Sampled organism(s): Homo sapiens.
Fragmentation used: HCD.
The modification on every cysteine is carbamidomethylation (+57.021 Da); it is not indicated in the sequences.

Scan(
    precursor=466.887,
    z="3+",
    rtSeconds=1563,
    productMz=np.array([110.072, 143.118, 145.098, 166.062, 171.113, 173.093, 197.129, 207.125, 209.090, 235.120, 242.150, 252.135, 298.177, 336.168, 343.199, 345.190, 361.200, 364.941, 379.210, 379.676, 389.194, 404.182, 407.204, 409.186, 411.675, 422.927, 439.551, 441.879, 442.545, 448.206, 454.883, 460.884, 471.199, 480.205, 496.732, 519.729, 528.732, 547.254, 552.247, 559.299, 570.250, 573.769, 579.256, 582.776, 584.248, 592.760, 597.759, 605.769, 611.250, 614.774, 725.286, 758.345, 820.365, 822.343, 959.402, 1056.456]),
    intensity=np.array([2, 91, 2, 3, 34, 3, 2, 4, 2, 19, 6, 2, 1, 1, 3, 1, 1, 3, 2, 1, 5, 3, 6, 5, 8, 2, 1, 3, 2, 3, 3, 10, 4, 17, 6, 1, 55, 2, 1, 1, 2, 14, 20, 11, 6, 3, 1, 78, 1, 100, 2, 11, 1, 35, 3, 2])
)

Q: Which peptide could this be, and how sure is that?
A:
- GLATPHPNSDSM(+15.99)R, almost certain, 99%

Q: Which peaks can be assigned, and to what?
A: 110.072 is imm H; 143.118 is a2; 145.098 is int AT-28; 171.113 is b2; 173.093 is int AT; 207.125 is int PH-28; 235.120 is int PH; 242.150 is b3; 336.168 is int TPH; 343.199 is b4; 345.190 is y3-64; 379.676 is y7-64^2; 407.204 is int ATPH; 409.186 is y3; 411.675 is y7^2; 448.206 is y8-64^2; 460.884 is precursor-18^3; 471.199 is y8-18^2; 480.205 is y8^2; 496.732 is y9-64^2; 519.729 is y9-18^2; 528.732 is y9^2; 547.254 is y10-64^2; 559.299 is b6-18; 570.250 is y10-18^2; 579.256 is y10^2; 582.776 is y11-64^2; 605.769 is y11-18^2; 611.250 is y5; 614.774 is y11^2; 725.286 is y6; 758.345 is y7-64; 822.343 is y7; 959.402 is y8; 1056.456 is y9

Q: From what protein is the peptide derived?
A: PILR alpha-associated neural protein (PIANP, Q8IYJ0), residues 137 to 149.

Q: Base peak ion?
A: Ion y11^2 is the peak at m/z 614.774: the last 11 residues (ATPHPNSDSMR), charge 2+.

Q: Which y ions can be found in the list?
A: y3, y5, y6, y7, y8, y9, y10 and y11.

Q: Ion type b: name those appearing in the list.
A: b2, b3 and b4.